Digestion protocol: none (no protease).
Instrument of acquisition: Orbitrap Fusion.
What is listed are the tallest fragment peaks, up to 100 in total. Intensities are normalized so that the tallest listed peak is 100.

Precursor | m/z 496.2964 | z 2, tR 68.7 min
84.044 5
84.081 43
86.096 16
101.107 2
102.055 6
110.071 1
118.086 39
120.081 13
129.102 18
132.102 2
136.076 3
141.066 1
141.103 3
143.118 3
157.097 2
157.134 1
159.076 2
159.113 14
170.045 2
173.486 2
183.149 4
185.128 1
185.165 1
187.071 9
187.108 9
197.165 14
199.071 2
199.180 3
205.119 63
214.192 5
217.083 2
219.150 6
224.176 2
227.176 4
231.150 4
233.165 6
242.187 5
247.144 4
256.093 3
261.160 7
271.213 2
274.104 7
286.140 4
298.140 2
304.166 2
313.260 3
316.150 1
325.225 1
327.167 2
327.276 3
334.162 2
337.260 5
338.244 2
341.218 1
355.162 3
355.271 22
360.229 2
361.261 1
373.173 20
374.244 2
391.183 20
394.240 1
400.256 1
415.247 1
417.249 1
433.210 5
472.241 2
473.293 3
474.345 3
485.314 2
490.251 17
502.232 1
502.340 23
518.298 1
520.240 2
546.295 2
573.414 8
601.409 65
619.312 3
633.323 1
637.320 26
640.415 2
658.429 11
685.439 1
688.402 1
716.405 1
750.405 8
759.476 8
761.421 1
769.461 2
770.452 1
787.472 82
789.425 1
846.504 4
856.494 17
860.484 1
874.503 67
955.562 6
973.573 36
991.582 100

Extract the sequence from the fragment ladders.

The precursor m/z of 496.2964 at charge 2+ translates to a neutral mass of 990.578 Da.

Take water plus a proton (19.018) as the start and read the y series from the C-terminus:
y1 118.086: +99.068 = V
y2 205.119: +87.033 = S
y3 334.162: +129.043 = E
y4 391.183: +57.021 = G
y5 490.251: +99.068 = V
y6 637.320: +147.069 = F
y7 750.405: +113.085 = L/I
The whole peptide (MH+) lies 241.18 above the last y ion, matching a mass that would fit K + L/I

b ladder (N-terminus first), start = proton (1.007):
b2 242.187: +241.180 = a mass that would fit K + L/I
b3 355.271: +113.084 = L/I
b4 502.340: +147.069 = F
b5 601.409: +99.069 = V
b6 658.429: +57.020 = G
b7 787.472: +129.043 = E
b8 874.503: +87.031 = S
MH+ - H2O - last b ion: 99.07 = V

Combined: <gap 241.180>LFVGESV. These steps give only the mass of each gap. L = Leu or Ile.

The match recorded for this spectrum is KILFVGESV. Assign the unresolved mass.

- KI: calculated 241.179, observed 241.180
The whole peptide comes to 990.575 Da, against 990.578 measured.

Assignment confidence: 0.99
Peak identities:
  118.086 y1 +V
  205.119 y2 +S
  334.162 y3 +E
  391.183 y4 +G
  490.251 y5 +V
  637.320 y6 +F
  750.405 y7 +L
  242.187 b2 +KI
  355.271 b3 +L
  502.340 b4 +F
  601.409 b5 +V
  658.429 b6 +G
  787.472 b7 +E
  394.240 b7(2+)
  874.503 b8 +S
  187.108 y2-18
  316.150 y3-18
  373.173 y4-18
  472.241 y5-18
  619.312 y6-18
  224.176 b2-18
  337.260 b3-18
  338.244 b3-17
  485.314 b4-17
  640.415 b6-18
  769.461 b7-18
  770.452 b7-17
  856.494 b8-18
  101.107 a1
  214.192 a2
  327.276 a3
  474.345 a4
  573.414 a5
  759.476 a7
  846.504 a8
  991.582 precursor
  129.102 VG-28 internal
  157.097 VG internal
  159.076 GE-28 internal
  187.071 GE internal
  199.071 ES-18 internal
  199.180 IL-28 internal
  217.083 ES internal
  219.150 FV-28 internal
  227.176 IL internal
  233.165 LF-28 internal
  247.144 FV internal
  256.093 GES-18 internal
  261.160 LF internal
  274.104 GES internal
  286.140 VGE internal
  304.166 FVG internal
  360.229 LFV internal
  374.244 ILF internal
  417.249 LFVG internal
  433.210 FVGE internal
  84.044 imm E-18
  84.081 imm K-17
  86.096 imm L/I
  102.055 imm E
  120.081 imm F